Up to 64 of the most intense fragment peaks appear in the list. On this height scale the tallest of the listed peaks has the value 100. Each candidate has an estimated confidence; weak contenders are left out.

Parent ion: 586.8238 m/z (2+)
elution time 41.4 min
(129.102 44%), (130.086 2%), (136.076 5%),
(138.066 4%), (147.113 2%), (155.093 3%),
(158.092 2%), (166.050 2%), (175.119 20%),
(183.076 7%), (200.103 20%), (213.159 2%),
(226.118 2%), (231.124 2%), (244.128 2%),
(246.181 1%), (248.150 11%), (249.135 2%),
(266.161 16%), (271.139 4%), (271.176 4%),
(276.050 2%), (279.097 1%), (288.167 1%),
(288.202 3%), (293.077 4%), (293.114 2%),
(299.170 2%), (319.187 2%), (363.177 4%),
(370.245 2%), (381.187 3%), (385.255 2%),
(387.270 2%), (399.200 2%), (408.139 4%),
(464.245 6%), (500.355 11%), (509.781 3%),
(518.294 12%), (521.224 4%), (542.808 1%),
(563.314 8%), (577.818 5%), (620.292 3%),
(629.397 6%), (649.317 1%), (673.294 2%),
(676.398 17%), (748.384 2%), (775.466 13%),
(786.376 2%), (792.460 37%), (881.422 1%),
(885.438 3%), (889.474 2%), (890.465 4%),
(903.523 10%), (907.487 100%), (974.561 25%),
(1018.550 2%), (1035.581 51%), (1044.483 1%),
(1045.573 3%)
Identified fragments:
y1 +R 175.119
y2 +I 288.202
y3 +V 387.270
y4 +L 500.355
y5 +E 629.397
y6 +Y 792.460
y7 +D 907.487
y8 +K 1035.581
y8++ 518.294
b2 +HK 266.161
b3 +D 381.187
b5 +YE 673.294
b6 +L 786.376
b7 +V 885.438
y1-NH3 158.092
y2-NH3 271.176
y3-NH3 370.245
y7-H2O 889.474
y7-NH3 890.465
y8-NH3 1018.550
y8-NH3++ 509.781
b2-H2O 248.150
b2-NH3 249.135
b3-H2O 363.177
precursor-H2O++ 577.818
internal LV 213.159
internal KD 244.128
internal DY 279.097
internal YE 293.114
internal DYE 408.139
internal DYEL 521.224
immonium Y 136.076
Proposed peptide: HKDYELVIR
Conf.: 99%
Modified residues: none; Chemical formula: C53H85N15O15; Calculated monoisotopic mass: 1171.6350 Da; Precursor mass error: -1.6 ppm; Bond coverage: 8 of 8; Stretches of unproven order: none

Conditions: Biological source: Marchantia polymorpha. Protease for the digest: trypsin. The instrument was Orbitrap Exploris 480, and the fragmentation method was HCD.